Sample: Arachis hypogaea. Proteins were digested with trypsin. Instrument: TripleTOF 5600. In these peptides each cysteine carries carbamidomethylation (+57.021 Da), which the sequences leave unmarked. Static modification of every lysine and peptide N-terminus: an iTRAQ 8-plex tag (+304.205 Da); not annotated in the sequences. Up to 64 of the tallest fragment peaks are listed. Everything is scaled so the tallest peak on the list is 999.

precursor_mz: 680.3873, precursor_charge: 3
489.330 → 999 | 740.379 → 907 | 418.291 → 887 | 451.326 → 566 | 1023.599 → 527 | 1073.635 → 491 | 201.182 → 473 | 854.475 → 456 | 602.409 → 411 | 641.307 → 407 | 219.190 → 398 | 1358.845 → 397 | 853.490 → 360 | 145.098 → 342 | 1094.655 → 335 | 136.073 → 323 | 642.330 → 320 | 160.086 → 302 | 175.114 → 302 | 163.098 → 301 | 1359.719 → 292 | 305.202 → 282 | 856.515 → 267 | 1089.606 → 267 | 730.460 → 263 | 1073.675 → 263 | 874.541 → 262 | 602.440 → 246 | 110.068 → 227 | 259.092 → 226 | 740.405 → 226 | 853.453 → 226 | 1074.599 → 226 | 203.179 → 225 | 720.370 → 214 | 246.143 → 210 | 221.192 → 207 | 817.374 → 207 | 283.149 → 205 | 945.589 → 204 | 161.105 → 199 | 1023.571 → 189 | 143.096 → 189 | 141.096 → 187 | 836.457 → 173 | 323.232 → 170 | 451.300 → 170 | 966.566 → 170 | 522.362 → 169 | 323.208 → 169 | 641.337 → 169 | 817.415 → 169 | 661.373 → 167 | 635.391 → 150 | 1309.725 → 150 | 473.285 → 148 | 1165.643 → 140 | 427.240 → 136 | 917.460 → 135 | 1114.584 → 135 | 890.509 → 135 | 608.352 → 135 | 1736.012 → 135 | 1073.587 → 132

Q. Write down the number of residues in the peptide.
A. Peptide length = 18 residues.

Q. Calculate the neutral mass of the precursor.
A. 2038.140 Da = 3 × (m/z − 1.00728).

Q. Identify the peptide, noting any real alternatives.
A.
1. IAIQSGAAGIIVSNHGAR - 99%

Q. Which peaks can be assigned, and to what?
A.
mz,ion
641.307,y6
740.379,y7
853.453,y8
427.240,y8^2
966.566,y9
1023.571,y10
1165.643,y12
418.291,b1
489.330,b2
602.409,b3
874.541,b6
1073.635,b9
856.515,b6-H2O

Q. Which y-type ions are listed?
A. y6, y7, y8, y9, y10 and y12.

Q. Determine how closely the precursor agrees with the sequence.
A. The calculated m/z comes out at 680.3936, for an error of -9.3 ppm.

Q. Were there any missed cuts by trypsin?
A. None were missed.

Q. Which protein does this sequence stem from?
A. (S)-2-hydroxy-acid oxidase (Ahy_B03g061888, A0A444ZSC4), residues 330 to 347; it is shared, with other genes numbering 1.